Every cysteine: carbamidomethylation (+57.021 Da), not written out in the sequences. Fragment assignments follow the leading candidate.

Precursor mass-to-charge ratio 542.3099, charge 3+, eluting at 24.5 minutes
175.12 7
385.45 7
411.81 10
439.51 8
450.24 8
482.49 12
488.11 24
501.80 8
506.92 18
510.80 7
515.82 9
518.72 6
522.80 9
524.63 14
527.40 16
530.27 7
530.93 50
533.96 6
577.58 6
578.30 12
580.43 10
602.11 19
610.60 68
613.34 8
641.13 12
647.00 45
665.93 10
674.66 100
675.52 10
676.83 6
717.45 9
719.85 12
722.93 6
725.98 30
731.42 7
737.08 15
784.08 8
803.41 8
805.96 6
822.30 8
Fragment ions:
175.12,y1 +R
578.30,y4 +FQK
822.30,y6 +PF
411.81,y6++
610.60,y9++ +LRQ
674.66,y10++ +K
731.42,y11++ +N
488.11,y11+++
803.41,b6
524.63,b8++ +PF
725.98,b11++ +FQK
Top candidate: YNKLRQPFFQKR
Confidence: 99%
Modified residues: none
Chemical formula: C76H117N23O17
Calculated mass: 1623.8998 Da
Mass error: +5.0 ppm
Share of listed intensity explained: 45%
Bonds covered: 6 of 11
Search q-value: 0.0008
Precursor neutral mass: 1623.908 Da
Order not shown by the fragments: L4-Q6, P7-F8, F9-K11

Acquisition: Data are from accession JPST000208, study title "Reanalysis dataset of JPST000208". Organism(s): Homo sapiens. Sample conditions: material: cultured cells; health: colorectal cancer; mixed cell lines: SW480 (non-metastatic) and SW620 (metastatic). Proteolytic enzyme: trypsin. Data were collected on LTQ Orbitrap Velos. Fragment tolerance: 0.5 m/z.